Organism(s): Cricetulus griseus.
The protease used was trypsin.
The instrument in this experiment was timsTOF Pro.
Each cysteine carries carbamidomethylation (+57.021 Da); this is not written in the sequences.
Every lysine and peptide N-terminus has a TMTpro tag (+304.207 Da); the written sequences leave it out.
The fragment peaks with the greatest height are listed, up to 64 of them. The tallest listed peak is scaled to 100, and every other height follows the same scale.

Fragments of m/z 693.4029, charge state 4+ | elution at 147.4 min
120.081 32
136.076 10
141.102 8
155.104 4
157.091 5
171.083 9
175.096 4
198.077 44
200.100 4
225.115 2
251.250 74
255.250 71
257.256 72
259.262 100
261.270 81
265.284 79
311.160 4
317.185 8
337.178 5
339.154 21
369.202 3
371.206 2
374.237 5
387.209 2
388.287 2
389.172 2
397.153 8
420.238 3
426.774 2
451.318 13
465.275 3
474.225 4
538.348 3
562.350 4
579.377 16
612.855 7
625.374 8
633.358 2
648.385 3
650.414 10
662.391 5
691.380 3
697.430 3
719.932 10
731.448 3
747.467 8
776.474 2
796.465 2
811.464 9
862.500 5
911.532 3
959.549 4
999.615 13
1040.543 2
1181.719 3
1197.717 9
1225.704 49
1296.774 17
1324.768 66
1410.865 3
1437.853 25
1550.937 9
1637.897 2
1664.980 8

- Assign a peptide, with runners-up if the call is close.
  DKFPEVIINFPDPAQK
Estimated confidence: 0.99
Runners-up: nothing close

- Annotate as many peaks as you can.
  [(120.08, "imm(F)"), (374.24, "y4++"), (420.24, "b1"), (426.77, "b2++"), (451.32, "y1"), (562.35, "y2-NH3"), (579.38, "y2"), (650.41, "y3"), (747.47, "y4"), (862.50, "y5"), (959.55, "y6"), (999.62, "b3"), (1197.72, "a5"), (1225.70, "b5"), (1296.77, "a6"), (1324.77, "b6"), (1437.85, "b7"), (1550.94, "b8"), (1664.98, "b9")]

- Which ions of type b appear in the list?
  b1, b2, b3, b5, b6, b7, b8 and b9.

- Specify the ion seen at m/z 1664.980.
  Assignment for m/z 1664.980: b9, i.e. the first 9 residues (DKFPEVIIN), charge 1+.

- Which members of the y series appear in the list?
  y1, y2, y3, y4, y5 and y6.